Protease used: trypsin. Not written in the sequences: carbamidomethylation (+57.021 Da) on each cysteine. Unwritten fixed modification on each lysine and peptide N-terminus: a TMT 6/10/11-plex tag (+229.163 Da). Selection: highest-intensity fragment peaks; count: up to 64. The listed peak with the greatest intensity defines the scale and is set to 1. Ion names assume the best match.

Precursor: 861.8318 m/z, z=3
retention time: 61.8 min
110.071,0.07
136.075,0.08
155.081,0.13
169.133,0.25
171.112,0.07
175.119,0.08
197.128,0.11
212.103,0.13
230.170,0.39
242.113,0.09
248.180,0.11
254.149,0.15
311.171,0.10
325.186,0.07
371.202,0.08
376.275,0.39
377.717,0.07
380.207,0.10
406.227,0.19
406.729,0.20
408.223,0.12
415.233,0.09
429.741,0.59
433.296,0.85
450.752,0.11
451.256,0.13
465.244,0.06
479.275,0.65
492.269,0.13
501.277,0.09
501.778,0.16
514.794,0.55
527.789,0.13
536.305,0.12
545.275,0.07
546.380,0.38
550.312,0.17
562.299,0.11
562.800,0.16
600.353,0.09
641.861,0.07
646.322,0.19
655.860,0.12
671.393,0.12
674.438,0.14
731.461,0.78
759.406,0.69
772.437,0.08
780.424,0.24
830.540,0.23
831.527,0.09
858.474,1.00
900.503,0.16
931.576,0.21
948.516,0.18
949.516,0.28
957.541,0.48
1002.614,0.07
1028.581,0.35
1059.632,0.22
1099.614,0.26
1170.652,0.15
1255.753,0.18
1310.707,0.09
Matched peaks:
mz,ion
155.081,GP internal
169.133,PV-CO internal
171.112,VA internal
197.128,PV internal
230.170,cleaved tag
254.149,GPV internal
311.171,GPVG internal
325.186,PVGA internal
376.275,y1
433.296,y2
545.275,b3
546.380,y3
646.322,b4
674.438,y4
731.461,y5
759.406,b5
858.474,b6
931.576,y7
957.541,b7
1002.614,y8
1028.581,b8
1059.632,y9
1099.614,b9
1170.652,b10
1255.753,y11
1310.707,b12-H2O
Ranked matches:
1. EGETLVVAAATGPVGATVGQIGK - 0.99
PTMs: only the fixed ones
Monoisotopic mass: 2582.4685 Da
Mass error: +2.0 ppm
Explained intensity: 56%
Cleavages seen: 17 of 22
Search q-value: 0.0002
Residues the ladder does not order: E1-E3, T11-G12, P13-V14, T17-V18